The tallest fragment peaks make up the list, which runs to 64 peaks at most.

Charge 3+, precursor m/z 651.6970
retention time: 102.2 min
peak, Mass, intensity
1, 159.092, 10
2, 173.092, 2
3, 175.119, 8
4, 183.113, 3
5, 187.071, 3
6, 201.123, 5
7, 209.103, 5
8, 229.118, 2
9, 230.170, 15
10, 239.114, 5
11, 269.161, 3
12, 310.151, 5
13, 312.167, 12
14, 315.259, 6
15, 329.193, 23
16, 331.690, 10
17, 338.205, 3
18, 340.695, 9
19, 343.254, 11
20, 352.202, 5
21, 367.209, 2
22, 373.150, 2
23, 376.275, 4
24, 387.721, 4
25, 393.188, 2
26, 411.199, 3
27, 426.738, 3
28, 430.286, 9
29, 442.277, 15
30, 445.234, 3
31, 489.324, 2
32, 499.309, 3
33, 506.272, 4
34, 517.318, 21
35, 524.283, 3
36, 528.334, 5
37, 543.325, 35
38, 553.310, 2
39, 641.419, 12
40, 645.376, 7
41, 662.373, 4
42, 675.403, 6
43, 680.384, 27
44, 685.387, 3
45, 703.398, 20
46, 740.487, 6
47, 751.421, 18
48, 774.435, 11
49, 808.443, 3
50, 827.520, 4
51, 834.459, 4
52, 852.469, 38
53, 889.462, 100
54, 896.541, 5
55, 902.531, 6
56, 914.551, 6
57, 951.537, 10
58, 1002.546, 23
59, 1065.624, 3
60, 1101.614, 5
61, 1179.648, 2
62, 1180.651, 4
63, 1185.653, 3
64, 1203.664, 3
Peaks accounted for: {"159.092": "immonium W", "173.092": "internal TA", "175.119": "y1", "183.113": "internal VT-H2O", "187.071": "internal AD", "201.123": "internal VT", "209.103": "internal AH", "229.118": "internal DL", "230.170": "tag ion", "239.114": "internal HT", "310.151": "internal TAH", "312.167": "y3-NH3", "315.259": "a1", "329.193": "y3", "331.690": "y6-H2O^2", "340.695": "y6^2", "343.254": "b1", "367.209": "y7-H2O^2", "373.150": "internal WAD", "411.199": "internal TAHT", "426.738": "y8^2", "430.286": "b2", "442.277": "y4", "489.324": "a3", "499.309": "b3-H2O", "517.318": "b3", "543.325": "y5", "662.373": "y6-H2O", "675.403": "a4", "680.384": "y6", "685.387": "b4-H2O", "703.398": "b4", "751.421": "y7", "774.435": "b5", "834.459": "y8-H2O", "852.469": "y8", "889.462": "b6", "951.537": "y9", "1002.546": "b7", "1101.614": "b8", "1179.648": "y11"}
Assignment: [TMT6plex]-ISSWADLVTAHTLPGR - 0.99
Modified residues: a TMT 6/10/11-plex tag on the N-terminus | Theoretical neutral mass: 1952.0683 Da | Intensity explained: 84% | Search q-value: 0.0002 | Protein match: Uridine 5'-monophosphate synthase (r-l, Q01637) | Precursor neutral mass: 1952.069 Da | Residues the ladder does not order: P14-G15

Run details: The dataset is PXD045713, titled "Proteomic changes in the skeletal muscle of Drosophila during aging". The sample analysed here came from Drosophila melanogaster. Recorded for this sample: run type: fraction series; strain: w1118; material: thorax (skeletal muscle), male; mixed conditions: age 1 week and 8 weeks; fraction: 13. Proteins were cut into peptides with trypsin. Data were collected with HCD fragmentation on Orbitrap Fusion.